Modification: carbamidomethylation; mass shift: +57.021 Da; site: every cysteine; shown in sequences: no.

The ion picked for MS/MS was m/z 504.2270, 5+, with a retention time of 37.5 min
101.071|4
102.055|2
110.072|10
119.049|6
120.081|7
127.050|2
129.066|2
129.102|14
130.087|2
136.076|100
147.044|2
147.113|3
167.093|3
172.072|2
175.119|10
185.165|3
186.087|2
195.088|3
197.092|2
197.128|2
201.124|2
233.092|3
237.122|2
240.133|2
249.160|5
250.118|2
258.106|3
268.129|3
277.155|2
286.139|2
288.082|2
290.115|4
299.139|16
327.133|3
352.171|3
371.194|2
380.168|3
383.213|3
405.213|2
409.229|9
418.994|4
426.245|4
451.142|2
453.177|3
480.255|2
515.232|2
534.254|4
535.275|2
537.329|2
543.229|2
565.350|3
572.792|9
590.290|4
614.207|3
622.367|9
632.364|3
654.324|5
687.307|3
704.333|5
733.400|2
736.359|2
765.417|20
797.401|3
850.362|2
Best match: YYDGDVGNYYYGQGHPMKPHR (very likely, 90%)
Modified residues: none | Formula: C114H153N31O33S | Precursor error: +0.7 ppm | Explained intensity: 60% | Backbone bonds with an ion: 9 of 20 | Observed mass: 2516.099 Da | Stretches of unproven order: D3-D5, V6-Y10, G12-Q13, G14-H15, P16-M17, P19-H20
Ions assigned: 175.119 -> y1, 409.229 -> y3, 537.329 -> y4, 765.417 -> y6, 383.213 -> y6++, 480.255 -> y8++, 572.792 -> y10++, 654.324 -> y11++, 327.133 -> b2, 614.207 -> b5, 299.139 -> a2, 167.093 -> internal-GH-CO, 172.072 -> internal-GN, 186.087 -> internal-GQ, 195.088 -> internal-GH, 288.082 -> internal-DGD, 380.168 -> internal-GQGH, 451.142 -> internal-YDGD, 101.071 -> Imm-Q, 110.072 -> Imm-H, 136.076 -> Imm-Y

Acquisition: The analysed material came from Homo sapiens. Conditions of this sample: material: peripheral blood mononuclear cells; treatment: inflammatory stimulation; extract: nuclear proteins; method: Q Exactive LC-MS/MS. Method used for fragmentation: HCD.